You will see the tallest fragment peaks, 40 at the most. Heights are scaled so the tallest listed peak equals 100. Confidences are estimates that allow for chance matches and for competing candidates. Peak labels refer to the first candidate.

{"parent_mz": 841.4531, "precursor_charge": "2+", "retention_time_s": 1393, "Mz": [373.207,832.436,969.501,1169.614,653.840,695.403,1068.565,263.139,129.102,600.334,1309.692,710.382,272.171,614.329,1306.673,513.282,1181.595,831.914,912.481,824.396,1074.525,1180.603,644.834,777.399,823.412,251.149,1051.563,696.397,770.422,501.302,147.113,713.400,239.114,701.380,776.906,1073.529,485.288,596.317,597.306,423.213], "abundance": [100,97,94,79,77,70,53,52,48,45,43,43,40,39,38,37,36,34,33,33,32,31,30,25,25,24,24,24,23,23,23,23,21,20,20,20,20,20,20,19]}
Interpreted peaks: y_1-H2O (129.102) | y_1 (147.113) | internal HT (239.114) | internal IH (251.149) | b_2 (263.139) | y_3 (373.207) | a_4 (485.288) | y_4 (501.302) | b_4 (513.282) | b_5-H2O (596.317) | b_5 (614.329) | y_12-H2O++ (644.834) | y_12++ (653.840) | y_13-H2O++ (701.380) | y_13++ (710.382) | b_6 (713.400) | b_7 (770.422) | precursor-H2O++ (832.436) | y_8 (912.481) | y_9 (969.501) | y_10 (1068.565) | y_11 (1169.614) | b_11 (1181.595) | y_12 (1306.673) | b_12 (1309.692)
Leading candidate: YVIHTVGPQGEKPEK
Estimated confidence: almost certain
Modified residues: none
Formula: C76H120N20O23
Intensity explained: 70%
From protein: Macro domain-containing protein (100117741, A0A7M7HFR1)
Residues: 178-192
Species: Nasonia vitripennis
Neutral mass: 1680.892 Da
Residues whose order the peaks leave open: Y1-V2, P8-E11, P13-E14

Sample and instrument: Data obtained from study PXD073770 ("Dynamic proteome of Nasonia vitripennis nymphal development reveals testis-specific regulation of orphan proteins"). In terms of species, the sample is from Nasonia vitripennis. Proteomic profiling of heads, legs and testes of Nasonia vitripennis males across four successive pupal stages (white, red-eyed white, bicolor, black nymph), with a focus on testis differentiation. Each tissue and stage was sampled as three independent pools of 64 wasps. The enzyme used for digestion was trypsin. The spectra were recorded on Q Exactive HF.